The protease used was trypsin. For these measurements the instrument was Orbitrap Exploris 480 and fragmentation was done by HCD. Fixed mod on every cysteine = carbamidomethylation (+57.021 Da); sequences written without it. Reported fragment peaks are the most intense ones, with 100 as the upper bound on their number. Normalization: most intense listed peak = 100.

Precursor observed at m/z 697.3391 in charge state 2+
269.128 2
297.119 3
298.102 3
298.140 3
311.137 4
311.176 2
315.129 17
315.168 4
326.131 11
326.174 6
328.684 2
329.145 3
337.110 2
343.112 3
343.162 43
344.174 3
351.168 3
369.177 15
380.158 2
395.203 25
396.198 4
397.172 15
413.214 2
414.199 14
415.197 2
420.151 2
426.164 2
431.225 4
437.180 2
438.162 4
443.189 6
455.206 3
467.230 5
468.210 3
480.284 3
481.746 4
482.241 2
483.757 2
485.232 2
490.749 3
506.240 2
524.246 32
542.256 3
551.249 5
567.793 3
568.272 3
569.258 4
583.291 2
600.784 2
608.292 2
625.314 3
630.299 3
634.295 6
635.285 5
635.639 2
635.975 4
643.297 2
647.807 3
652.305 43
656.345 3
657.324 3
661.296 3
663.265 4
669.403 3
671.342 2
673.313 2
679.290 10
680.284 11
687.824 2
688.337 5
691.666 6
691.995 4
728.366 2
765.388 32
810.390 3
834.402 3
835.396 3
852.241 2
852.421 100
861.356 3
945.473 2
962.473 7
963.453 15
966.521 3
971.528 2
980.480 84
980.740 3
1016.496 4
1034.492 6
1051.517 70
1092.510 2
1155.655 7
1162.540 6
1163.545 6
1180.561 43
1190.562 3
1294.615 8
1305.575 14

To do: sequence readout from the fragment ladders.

From precursor m/z 697.3391 and charge 2+, the neutral mass comes to 1392.664 Da.

From the C-terminus, the y series, with water plus one proton (19.018) as its origin:
y(n) 395.203: +376.185 = an unassigned stretch
y(n) 524.246: +129.043 = E
y(n) 652.305: +128.059 = Q
y(n) 765.388: +113.083 = L/I
y(n) 852.421: +87.033 = S
y(n) 980.480: +128.059 = Q
y(n) 1051.517: +71.037 = A
y(n) 1180.561: +129.044 = E
Gap between the last y ion and the whole peptide (MH+): 213.11 = possibly G + R, or N + V

Starting from a proton (1.007), the b series reads from the N-terminus:
b(n) 343.162: +342.155 = an unassigned stretch
b(n) 414.199: +71.037 = A
b(n) 542.256: +128.057 = Q
b(n) 1162.540: +620.284 = an unassigned stretch
Remainder from the last b ion to MH+ minus water: 213.12 = possibly G + R, or N + V

Across the two ladders, b 1162.540 to the complement of y 395.203: 163.06 = Y

From these steps alone: [gap 213.11]EAQSLQEY[gap 213.12]. L stands for leucine or isoleucine, which have the same mass.

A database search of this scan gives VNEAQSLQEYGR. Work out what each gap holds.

213.11 = VN (calculated 213.111)
213.12 = GR (calculated 213.123)
The whole peptide comes to 1392.663 Da, against 1392.664 measured.

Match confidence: confident, 99%
Fragment matches: 395.203 y(3) | 524.246 y(4) | 652.305 y(5) | 765.388 y(6) | 852.421 y(7) | 980.480 y(8) | 1051.517 y(9) | 1180.561 y(10) | 647.807 y(11)²⁺ | 343.162 b(3) | 414.199 b(4) | 542.256 b(5) | 1162.540 b(10) | 506.240 y(4)-H2O | 634.295 y(5)-H2O | 635.285 y(5)-NH3 | 835.396 y(7)-NH3 | 962.473 y(8)-H2O | 963.453 y(8)-NH3 | 1034.492 y(9)-NH3 | 326.131 b(3)-NH3 | 397.172 b(4)-NH3 | 315.168 a(3) | 688.337 precursor-H2O²⁺ | 297.119 internal-NEA-H2O | 311.137 internal-EAQ-H2O | 315.129 internal-NEA | 329.145 internal-EAQ | 443.189 internal-NEAQ | 1163.545 b(10) 13C